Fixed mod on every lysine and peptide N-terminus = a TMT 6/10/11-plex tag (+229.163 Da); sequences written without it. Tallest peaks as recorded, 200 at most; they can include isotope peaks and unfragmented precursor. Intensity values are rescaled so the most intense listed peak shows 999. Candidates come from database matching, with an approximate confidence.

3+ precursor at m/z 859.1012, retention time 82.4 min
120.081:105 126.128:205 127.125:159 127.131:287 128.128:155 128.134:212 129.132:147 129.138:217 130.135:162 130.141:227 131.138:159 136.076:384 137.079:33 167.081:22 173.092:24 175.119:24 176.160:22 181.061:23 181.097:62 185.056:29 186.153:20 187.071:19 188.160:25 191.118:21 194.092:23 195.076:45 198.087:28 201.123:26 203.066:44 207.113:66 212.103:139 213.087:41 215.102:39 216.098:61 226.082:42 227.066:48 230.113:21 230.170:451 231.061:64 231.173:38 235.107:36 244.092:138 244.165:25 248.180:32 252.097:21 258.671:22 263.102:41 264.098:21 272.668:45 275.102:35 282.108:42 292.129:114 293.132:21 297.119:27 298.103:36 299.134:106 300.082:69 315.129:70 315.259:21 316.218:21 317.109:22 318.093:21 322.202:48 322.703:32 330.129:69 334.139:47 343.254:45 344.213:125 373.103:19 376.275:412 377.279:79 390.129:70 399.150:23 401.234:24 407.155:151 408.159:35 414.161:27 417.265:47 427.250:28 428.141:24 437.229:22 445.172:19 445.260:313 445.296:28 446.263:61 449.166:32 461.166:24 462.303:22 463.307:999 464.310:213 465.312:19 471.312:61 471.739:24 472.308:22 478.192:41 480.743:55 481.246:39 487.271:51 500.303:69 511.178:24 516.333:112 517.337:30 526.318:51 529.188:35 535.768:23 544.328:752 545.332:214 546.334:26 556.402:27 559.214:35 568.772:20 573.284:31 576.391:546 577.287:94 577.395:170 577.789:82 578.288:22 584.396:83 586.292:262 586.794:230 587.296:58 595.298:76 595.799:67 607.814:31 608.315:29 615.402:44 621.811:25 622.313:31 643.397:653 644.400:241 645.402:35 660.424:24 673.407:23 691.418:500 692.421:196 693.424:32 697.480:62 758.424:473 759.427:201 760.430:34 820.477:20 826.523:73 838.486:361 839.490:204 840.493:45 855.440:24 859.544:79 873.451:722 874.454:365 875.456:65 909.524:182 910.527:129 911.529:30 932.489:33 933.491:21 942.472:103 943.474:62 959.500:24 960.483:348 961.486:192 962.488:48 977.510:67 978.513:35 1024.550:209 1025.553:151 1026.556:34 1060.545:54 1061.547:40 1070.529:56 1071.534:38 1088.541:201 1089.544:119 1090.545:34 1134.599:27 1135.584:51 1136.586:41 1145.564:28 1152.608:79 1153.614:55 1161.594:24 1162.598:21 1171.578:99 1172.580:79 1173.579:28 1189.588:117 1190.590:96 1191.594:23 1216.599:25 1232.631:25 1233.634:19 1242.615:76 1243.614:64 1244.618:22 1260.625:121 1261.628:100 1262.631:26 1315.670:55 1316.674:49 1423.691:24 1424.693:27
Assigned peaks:
- 376.275: y1 +K
- 463.307: y2 +S
- 576.391: y3 +I
- 691.418: y4 +D
- 838.486: y5 +F
- 909.524: y6 +A
- 1024.550: y7 +D
- 1152.608: y8 +Q
- 1315.670: y9 +Y
- 344.213: b1 +N
- 445.260: b2 +T
- 544.328: b3 +V
- 643.397: b4 +V
- 758.424: b5 +D
- 873.451: b6 +D
- 960.483: b7 +S
- 1088.541: b8 +Q
- 1189.588: b9 +T
- 1260.625: b10 +A
- 1423.691: b11 +Y
- 445.296: y2-H2O
- 673.407: y4-H2O
- 820.477: y5-H2O
- 1134.599: y8-H2O
- 1135.584: y8-NH3
- 427.250: b2-H2O
- 526.318: b3-H2O
- 855.440: b6-H2O
- 942.472: b7-H2O
- 1070.529: b8-H2O
- 1171.578: b9-H2O
- 1242.615: b10-H2O
- 316.218: a1
- 417.265: a2
- 516.333: a3
- 615.402: a4
- 932.489: a7
- 1060.545: a8
- 1161.594: a9
- 1232.631: a10
- 173.092: int. TA
- 185.056: int. DS-H2O
- 187.071: int. DA
- 198.087: int. SQ-H2O
- 201.123: int. TV
- 203.066: int. DS
- 207.113: int. AY-CO
- 212.103: int. QT-H2O
- 215.102: int. VD
- 216.098: int. SQ
- 230.113: int. QT
- 231.061: int. DD
- 235.107: int. AY
- 244.092: int. QD
- 263.102: int. FD
- 292.129: int. YQ
- 300.082: int. DDS-H2O
- 315.129: int. QDA
- 318.093: int. DDS
- 330.129: int. VDD
- 334.139: int. DAF
- 407.155: int. YQD
- 449.166: int. DAFD
- 478.192: int. AYQD
- 120.081: immonium F
- 136.076: immonium Y
- 230.170: cleaved tag
- 126.128: reporter ion
- 127.125: reporter ion
- 127.131: reporter ion
- 128.128: reporter ion
- 128.134: reporter ion
- 129.132: reporter ion
- 129.138: reporter ion
- 130.135: reporter ion
- 130.141: reporter ion
- 131.138: reporter ion
- 137.079: immonium Y iso1
- 231.173: cleaved tag iso1
- 293.132: int. YQ iso1
- 377.279: y1 iso1
- 408.159: int. YQD iso1
- 446.263: b2 iso1
- 464.310: y2 iso1
- 465.312: y2 iso2
- 517.337: a3 iso1
- 545.332: b3 iso1
- 546.334: b3 iso2
- 577.395: y3 iso1
- 644.400: b4 iso1
- 645.402: b4 iso2
- 692.421: y4 iso1
- 693.424: y4 iso2
- 759.427: b5 iso1
- 760.430: b5 iso2
- 839.490: y5 iso1
- 840.493: y5 iso2
- 874.454: b6 iso1
- 875.456: b6 iso2
- 910.527: y6 iso1
- 911.529: y6 iso2
- 933.491: a7 iso1
- 943.474: b7-H2O iso1
- 961.486: b7 iso1
- 962.488: b7 iso2
- 1025.553: y7 iso1
- 1026.556: y7 iso2
- 1061.547: a8 iso1
- 1071.534: b8-H2O iso1
- 1089.544: b8 iso1
- 1090.545: b8 iso2
- 1136.586: y8-NH3 iso1
- 1153.614: y8 iso1
- 1162.598: a9 iso1
- 1172.580: b9-H2O iso1
- 1173.579: b9-H2O iso2
- 1190.590: b9 iso1
- 1191.594: b9 iso2
- 1233.634: a10 iso1
- 1243.614: b10-H2O iso1
- 1244.618: b10-H2O iso2
- 1261.628: b10 iso1
- 1262.631: b10 iso2
- 1316.674: y9 iso1
- 1424.693: b11 iso1
Leading candidate: NTVVDDSQTAYQDAFDISK (high)
Modifications: only the fixed ones
Elemental formula: C106[13C]8H177N25[15N]2O40
Intensity explained: 83%
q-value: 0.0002
Measured neutral mass: 2574.282 Da

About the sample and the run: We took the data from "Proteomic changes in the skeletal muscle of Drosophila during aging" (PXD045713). In terms of species, the sample is from Drosophila melanogaster. Conditions of this sample: run type: fraction series; strain: w1118; material: thorax (skeletal muscle), male; mixed conditions: age 1 week and 8 weeks; fraction: 8. Peptides were generated by digestion with trypsin. Mass spectrometer: Orbitrap Fusion. Fragmentation method: HCD.